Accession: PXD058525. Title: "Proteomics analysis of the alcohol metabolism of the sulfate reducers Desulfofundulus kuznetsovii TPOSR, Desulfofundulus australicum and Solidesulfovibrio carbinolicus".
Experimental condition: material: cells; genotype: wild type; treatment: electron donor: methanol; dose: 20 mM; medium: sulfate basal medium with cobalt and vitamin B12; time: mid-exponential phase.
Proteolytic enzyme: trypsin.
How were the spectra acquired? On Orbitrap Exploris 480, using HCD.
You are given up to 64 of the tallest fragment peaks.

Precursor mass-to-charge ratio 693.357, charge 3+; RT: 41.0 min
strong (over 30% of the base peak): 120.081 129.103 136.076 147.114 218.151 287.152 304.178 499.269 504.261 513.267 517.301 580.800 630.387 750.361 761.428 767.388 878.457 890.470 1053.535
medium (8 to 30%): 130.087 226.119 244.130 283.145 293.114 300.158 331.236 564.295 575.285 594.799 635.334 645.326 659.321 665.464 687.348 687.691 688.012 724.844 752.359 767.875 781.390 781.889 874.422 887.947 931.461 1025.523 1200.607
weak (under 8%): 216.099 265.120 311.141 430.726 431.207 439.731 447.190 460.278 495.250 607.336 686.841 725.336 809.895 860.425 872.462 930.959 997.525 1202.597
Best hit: FRPYADKFYEMLGELAK (near certain)
Modified residues: none
Formula: C98H144N22O26S
Cleavages seen: 14 of 16
Protein match: ATP synthase gamma chain (atpG, A0A4P6HS73)
Location: 42-58
Observed mass: 2077.049 Da
Identified fragments:
147.114,y1
218.151,y2
331.236,y3
460.278,y4
517.301,y5
630.387,y6
761.428,y7
890.470,y8
1053.535,y9
1200.607,y10
887.947,y15++
304.178,b2
564.295,b4
635.334,b5
750.361,b6
878.457,b7
439.731,b7++
1025.523,b8
513.267,b8++
594.799,b9++
659.321,b10++
724.844,b11++
781.390,b12++
809.895,b13++
874.422,b14++
930.959,b15++
129.103,y1-H2O
130.087,y1-NH3
872.462,y8-H2O
287.152,b2-NH3
430.726,b7-H2O++
504.261,b8-H2O++
607.336,a5
997.525,a8
687.348,p-H2O+++
244.130,internal DK
265.120,internal YE-CO
283.145,internal FY-CO
293.114,internal YE
300.158,internal LGE
311.141,internal FY
447.190,internal PYAD
575.285,internal PYADK
120.081,immonium F
136.076,immonium Y
781.889,b12++ iso1
931.461,b15++ iso1